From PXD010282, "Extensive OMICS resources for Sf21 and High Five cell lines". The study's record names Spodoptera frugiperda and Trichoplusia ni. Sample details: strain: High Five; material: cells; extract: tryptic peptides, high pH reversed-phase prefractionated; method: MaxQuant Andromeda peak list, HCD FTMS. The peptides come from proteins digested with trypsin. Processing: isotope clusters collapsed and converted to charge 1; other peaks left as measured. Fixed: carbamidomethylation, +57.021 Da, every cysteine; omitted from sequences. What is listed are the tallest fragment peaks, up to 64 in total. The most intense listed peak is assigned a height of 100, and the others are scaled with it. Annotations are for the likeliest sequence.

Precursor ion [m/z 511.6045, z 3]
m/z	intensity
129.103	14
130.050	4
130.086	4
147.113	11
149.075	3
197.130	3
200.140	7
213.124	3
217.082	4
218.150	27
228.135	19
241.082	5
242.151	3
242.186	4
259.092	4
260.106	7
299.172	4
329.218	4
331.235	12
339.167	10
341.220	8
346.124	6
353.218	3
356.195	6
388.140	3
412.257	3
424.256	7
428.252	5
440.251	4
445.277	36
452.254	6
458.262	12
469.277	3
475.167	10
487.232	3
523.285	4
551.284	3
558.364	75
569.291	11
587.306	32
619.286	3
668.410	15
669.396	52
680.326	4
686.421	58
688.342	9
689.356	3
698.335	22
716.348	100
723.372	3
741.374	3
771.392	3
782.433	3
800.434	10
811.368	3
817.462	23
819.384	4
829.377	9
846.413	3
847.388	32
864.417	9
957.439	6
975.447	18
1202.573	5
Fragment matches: 129.103 = y1-18, 130.086 = y1-17, 147.113 = y1, 200.140 = y2-18, 217.082 = int. SE, 218.150 = y2, 228.135 = int. LN, 241.082 = int. EE-18, 242.151 = int. QL, 242.186 = b2, 259.092 = int. EE, 260.106 = int. MQ, 299.172 = int. NIA, 329.218 = b3, 331.235 = y3, 341.220 = int. LNI, 346.124 = int. SEE, 356.195 = int. QLN, 412.257 = int. LNIA, 428.252 = y4-17, 440.251 = b4-18, 445.277 = y4, 458.262 = b4, 469.277 = int. QLNI, 475.167 = int. SEEE, 487.232 = int. MQLN, 558.364 = y5, 569.291 = b5-18, 587.306 = b5, 669.396 = y6-17, 686.421 = y6, 698.335 = b6-18, 716.348 = b6, 800.434 = y7-17, 817.462 = y7, 829.377 = b7-18, 847.388 = b7, 957.439 = b8-18, 975.447 = b8, 1202.573 = b10
Top candidate: KLSEEEMQLNIAK (prob. 0.99)
Modified residues: none
Monoisotopic mass: 1531.7916 Da
Mass error: +0.0 ppm
Intensity explained: 86%
Backbone bonds with an ion: 11 of 12
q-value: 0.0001
Organism: Trichoplusia ni
Neutral mass: 1531.792 Da